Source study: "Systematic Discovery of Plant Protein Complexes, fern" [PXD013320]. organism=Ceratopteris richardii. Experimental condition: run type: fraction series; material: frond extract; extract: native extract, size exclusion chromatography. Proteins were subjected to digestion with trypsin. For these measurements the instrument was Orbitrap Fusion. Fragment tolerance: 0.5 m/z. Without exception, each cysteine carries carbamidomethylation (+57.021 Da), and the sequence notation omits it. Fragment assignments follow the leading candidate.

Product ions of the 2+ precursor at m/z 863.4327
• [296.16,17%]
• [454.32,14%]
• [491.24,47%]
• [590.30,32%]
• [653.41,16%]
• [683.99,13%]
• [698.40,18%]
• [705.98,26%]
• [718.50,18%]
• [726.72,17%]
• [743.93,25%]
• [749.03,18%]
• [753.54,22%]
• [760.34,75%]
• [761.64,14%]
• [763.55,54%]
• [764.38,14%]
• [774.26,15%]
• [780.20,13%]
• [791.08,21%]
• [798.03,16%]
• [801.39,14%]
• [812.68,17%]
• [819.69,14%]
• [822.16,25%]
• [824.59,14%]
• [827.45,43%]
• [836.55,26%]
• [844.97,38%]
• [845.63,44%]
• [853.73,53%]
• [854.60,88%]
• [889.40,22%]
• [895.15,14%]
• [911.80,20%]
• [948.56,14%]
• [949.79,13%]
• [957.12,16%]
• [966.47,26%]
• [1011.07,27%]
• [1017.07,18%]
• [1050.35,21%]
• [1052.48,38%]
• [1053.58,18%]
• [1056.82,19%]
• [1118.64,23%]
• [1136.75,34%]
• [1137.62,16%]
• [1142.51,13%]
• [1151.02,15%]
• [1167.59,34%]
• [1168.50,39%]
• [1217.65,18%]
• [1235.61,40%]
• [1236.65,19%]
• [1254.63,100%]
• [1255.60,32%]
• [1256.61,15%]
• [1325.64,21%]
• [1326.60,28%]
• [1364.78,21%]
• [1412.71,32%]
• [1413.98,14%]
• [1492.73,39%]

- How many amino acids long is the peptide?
  Residue count: 16.

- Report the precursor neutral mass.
  The value is 1724.851 Da, the product of (m/z − 1.00728) and 2.

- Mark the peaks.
  491.24	y4
590.30	y5 +V
760.34	y7 +GL
889.40	y8 +E
1052.48	y9 +Y
1167.59	y10 +D
1254.63	y11 +S
1325.64	y12 +A
1412.71	y13 +S
763.55	y14++ +L
966.47	b9
1235.61	b12 +GLV
1364.78	b13 +E
1492.73	b14 +Q
296.16	b3-H2O
454.32	b5-H2O
1118.64	b11-H2O
1217.65	b12-H2O
854.60	p-H2O++
1053.58	y9 M+1
1236.65	b12 M+1
1255.60	y11 M+1

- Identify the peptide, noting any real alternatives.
  SLLSASDYEGLVEQSK
Reliability: 99%
Not ruled out: none

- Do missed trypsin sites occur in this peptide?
  It has none.

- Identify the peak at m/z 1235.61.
  The identity of the m/z 1235.61 peak is b12: the first 12 residues (SLLSASDYEGLV), charge 1+.